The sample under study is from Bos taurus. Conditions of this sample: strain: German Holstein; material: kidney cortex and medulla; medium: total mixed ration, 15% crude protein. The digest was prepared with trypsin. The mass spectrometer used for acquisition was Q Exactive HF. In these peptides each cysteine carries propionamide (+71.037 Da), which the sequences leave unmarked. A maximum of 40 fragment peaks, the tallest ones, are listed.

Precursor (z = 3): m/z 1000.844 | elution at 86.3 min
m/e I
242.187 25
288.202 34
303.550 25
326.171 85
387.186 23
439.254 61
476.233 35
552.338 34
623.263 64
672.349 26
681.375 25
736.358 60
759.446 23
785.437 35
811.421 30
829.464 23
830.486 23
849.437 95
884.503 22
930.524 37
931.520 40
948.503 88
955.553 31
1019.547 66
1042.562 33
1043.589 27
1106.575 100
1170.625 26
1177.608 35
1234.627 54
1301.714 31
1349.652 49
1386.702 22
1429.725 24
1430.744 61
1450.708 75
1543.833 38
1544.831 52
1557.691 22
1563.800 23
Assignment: IKPYGTVTAANSSFLTDGASAVLIM[+15.9949]AEEK - high, 99%
Modifications: oxidation on M25 | Theoretical neutral mass: 2999.5162 Da | Explained intensity: 56% | From protein: Trifunctional enzyme subunit beta, mitochondrial (HADHB, O46629) | Residues: 298-326 | Measured neutral mass: 2999.510 Da | Peptide ends: one end was not made by the enzyme
Peak assignments: 242.187 b2+, 387.186 y3-H2O+, 476.233 y4+, 623.263 y5+, 736.358 y6+, 759.446 b7+, 785.437 y7-CH4SO+, 849.437 y7+, 884.503 y8-CH4SO+, 931.520 b9+, 948.503 y8+, 1019.547 y9+, 1106.575 y10+, 1177.608 y11+, 1234.627 y12+, 1349.652 y13+, 1386.702 y14-CH4SO+, 1450.708 y14+, 1563.800 y15+